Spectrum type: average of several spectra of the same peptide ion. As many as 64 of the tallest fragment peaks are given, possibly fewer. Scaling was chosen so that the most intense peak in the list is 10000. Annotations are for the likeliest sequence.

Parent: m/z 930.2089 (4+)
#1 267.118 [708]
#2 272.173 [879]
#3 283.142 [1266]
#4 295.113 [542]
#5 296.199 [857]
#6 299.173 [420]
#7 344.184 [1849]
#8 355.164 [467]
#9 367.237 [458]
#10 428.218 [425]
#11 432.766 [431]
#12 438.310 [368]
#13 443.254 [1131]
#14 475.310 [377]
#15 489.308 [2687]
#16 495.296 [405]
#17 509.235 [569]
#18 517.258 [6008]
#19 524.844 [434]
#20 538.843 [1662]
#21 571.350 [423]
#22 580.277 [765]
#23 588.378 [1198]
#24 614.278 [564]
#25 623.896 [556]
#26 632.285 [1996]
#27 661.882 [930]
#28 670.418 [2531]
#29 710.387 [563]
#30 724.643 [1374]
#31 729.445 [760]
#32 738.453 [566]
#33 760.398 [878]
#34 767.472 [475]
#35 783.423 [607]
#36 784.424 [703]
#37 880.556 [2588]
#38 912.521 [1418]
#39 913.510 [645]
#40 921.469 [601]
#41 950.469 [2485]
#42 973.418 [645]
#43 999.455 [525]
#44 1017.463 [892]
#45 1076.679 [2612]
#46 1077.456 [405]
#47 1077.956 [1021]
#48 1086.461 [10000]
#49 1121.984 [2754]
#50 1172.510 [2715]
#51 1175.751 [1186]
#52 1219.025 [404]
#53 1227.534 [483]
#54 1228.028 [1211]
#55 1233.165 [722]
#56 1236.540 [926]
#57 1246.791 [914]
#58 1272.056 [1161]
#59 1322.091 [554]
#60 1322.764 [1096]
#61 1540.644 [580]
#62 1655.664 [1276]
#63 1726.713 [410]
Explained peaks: {"272.173": "y2 +PR", "517.258": "y5 +GGM", "632.285": "y6 +N[+0.9840]", "1017.463": "y9 +NRD", "509.235": "y9²⁺", "973.418": "y17²⁺", "1086.461": "y19²⁺ +PE", "724.643": "y19³⁺", "1121.984": "y20²⁺ +A", "1172.510": "y21²⁺ +T", "1236.540": "y22²⁺ +Q", "1272.056": "y23²⁺ +A", "344.184": "b3 +TEL", "443.254": "b4 +V", "571.350": "b5 +K", "670.418": "b6 +V", "767.472": "b7 +P", "880.556": "b8 +L", "489.308": "b9²⁺ +P", "1076.679": "b10 +V", "538.843": "b10²⁺", "1175.751": "b11 +V", "588.378": "b11²⁺", "1246.791": "b12 +A", "623.896": "b12²⁺", "738.453": "b14²⁺ +QT", "999.455": "y9-H2O", "1077.456": "y19-H2O²⁺", "1077.956": "y19-NH3²⁺", "1227.534": "y22-H2O²⁺", "1228.028": "y22-NH3²⁺", "729.445": "b14-H2O²⁺", "296.199": "PVV internal", "299.173": "VAQ internal", "355.164": "PEQ internal", "367.237": "PVVA internal", "438.310": "KVPL internal", "495.296": "PVVAQ internal"}
Sequence: TELVKVPLPVVAQTAPEQQEENNADNRDN[+0.9840]GGMPR
Confidence in the match: 0.98
Mods: deamidation on N29; Elemental formula: C155H253N47O57S; Calculated mass: 3716.8064 Da; Bond coverage: 18 of 33; Protein's organism: Escherichia coli

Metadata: Source species: Escherichia coli. Fragmentation used: HCD.